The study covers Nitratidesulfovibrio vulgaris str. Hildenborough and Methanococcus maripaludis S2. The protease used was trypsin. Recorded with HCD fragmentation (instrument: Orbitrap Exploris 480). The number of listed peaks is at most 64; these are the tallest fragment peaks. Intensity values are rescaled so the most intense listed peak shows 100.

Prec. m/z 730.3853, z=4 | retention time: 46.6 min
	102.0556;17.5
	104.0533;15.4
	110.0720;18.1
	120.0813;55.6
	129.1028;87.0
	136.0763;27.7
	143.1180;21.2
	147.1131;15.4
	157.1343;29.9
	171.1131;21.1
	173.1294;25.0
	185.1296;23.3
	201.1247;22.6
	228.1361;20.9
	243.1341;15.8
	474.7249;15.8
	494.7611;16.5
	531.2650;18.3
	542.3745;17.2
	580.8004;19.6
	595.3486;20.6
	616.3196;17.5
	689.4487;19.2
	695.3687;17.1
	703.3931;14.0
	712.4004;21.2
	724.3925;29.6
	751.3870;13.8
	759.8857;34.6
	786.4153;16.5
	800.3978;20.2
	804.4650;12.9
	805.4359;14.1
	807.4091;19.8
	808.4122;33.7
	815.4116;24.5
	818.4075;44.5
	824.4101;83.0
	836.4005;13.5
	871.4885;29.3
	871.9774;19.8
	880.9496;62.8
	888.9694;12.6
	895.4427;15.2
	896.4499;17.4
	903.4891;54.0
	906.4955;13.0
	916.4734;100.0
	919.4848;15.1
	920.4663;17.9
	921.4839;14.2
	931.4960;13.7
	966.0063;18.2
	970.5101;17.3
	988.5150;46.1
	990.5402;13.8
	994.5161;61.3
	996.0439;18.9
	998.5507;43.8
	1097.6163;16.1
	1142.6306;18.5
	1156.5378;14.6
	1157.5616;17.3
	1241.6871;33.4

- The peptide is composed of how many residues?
  Peptide length = 27 residues.

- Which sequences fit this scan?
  {"FGLQDSLGIGVAIEEEYVGHDFPAKVK": "confident"}

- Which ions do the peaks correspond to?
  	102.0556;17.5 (Imm-E)
	104.0533;15.4 (?)
	110.0720;18.1 (Imm-H)
	120.0813;55.6 (Imm-F)
	129.1028;87.0 (y1-18)
	136.0763;27.7 (Imm-Y)
	143.1180;21.2 (int. GL-28)
	147.1131;15.4 (y1)
	157.1343;29.9 (int. AI-28)
	171.1131;21.1 (int. GL)
	173.1294;25.0 (int. SL-28)
	185.1296;23.3 (int. AI)
	201.1247;22.6 (int. SL)
	228.1361;20.9 (int. GIG)
	243.1341;15.8 (int. IE)
	474.7249;15.8 (?)
	494.7611;16.5 (?)
	531.2650;18.3 (?)
	542.3745;17.2 (y5)
	580.8004;19.6 (?)
	595.3486;20.6 (?)
	616.3196;17.5 (?)
	689.4487;19.2 (y6)
	695.3687;17.1 (y12(2+))
	703.3931;14.0 (?)
	712.4004;21.2 (?)
	724.3925;29.6 (?)
	751.3870;13.8 (y13-17(2+))
	759.8857;34.6 (y13(2+))
	786.4153;16.5 (?)
	800.3978;20.2 (b8-18)
	804.4650;12.9 (y7)
	805.4359;14.1 (?)
	807.4091;19.8 (?)
	808.4122;33.7 (?)
	815.4116;24.5 (y14-18(2+))
	818.4075;44.5 (b8)
	824.4101;83.0 (y14(2+))
	836.4005;13.5 (?)
	871.4885;29.3 (?)
	871.9774;19.8 (?)
	880.9496;62.8 (y15(2+))
	888.9694;12.6 (?)
	895.4427;15.2 (?)
	896.4499;17.4 (?)
	903.4891;54.0 (?)
	906.4955;13.0 (?)
	916.4734;100.0 (y16(2+))
	919.4848;15.1 (?)
	920.4663;17.9 (?)
	921.4839;14.2 (?)
	931.4960;13.7 (b9)
	966.0063;18.2 (y17(2+))
	970.5101;17.3 (b10-18)
	988.5150;46.1 (b10)
	990.5402;13.8 (?)
	994.5161;61.3 (y18(2+))
	996.0439;18.9 (?)
	998.5507;43.8 (y9)
	1097.6163;16.1 (y10)
	1142.6306;18.5 (?)
	1156.5378;14.6 (?)
	1157.5616;17.3 (?)
	1241.6871;33.4 (?)